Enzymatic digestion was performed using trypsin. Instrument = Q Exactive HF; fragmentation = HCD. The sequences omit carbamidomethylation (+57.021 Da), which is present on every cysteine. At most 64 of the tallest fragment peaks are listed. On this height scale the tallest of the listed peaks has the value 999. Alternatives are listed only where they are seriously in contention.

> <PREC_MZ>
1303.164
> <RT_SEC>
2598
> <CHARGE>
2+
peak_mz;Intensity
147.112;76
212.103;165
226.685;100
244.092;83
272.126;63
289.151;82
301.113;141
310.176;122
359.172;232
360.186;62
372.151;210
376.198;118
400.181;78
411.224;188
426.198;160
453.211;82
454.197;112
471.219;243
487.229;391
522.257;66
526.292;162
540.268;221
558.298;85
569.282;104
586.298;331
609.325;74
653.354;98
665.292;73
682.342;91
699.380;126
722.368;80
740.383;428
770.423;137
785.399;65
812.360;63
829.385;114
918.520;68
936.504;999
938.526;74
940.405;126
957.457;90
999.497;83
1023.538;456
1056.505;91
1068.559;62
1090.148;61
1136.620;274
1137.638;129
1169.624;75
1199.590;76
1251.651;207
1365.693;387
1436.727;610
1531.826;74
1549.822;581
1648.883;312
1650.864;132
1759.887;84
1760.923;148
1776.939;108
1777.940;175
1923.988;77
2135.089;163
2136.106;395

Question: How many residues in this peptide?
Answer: It has 24 residues.

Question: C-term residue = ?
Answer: K (lysine).

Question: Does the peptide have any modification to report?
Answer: None to report.

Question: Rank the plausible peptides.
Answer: VGDQAPNFQVLANDLSPVSLETYK (99%)

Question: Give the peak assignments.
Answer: 147.11 y1, 212.10 int. PN, 244.09 int. DQ, 272.13 b3, 301.11 int. GDQ, 310.18 y2, 359.17 int. PNF, 372.15 int. GDQA, 400.18 b4, 411.22 y3, 453.21 b5-H2O, 454.20 b5-NH3, 471.22 b5, 487.23 int. PNFQ, 522.26 y4-H2O, 540.27 y4, 586.30 int. PNFQV, 653.35 y5, 665.29 b7-NH3, 699.38 int. PNFQVL, 722.37 y6-H2O, 740.38 y6, 812.36 b8-NH3, 829.39 b8, 936.50 y8, 940.41 b9-NH3, 957.46 b9, 1023.54 y9, 1056.51 b10, 1136.62 y10, 1251.65 y11, 1365.69 y12, 1436.73 y13, 1549.82 y14, 1648.88 y15, 1759.89 y16-NH3, 1776.94 y16, 1777.94 y16 isotope, 1923.99 y17, 2135.09 y19, 2136.11 y19 isotope

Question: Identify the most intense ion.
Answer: The peak at m/z 936.504 belongs to y8, i.e. the last 8 residues (PVSLETYK), charge 1+.

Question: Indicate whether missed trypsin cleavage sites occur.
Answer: Zero.

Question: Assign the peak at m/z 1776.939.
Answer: Peak at m/z 1776.939, assigned y16: the last 16 residues (QVLANDLSPVSLETYK), charge 1+.

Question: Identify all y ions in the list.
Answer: y1, y2, y3, y4, y5, y6, y8, y9, y10, y11, y12, y13, y14, y15, y16, y17 and y19.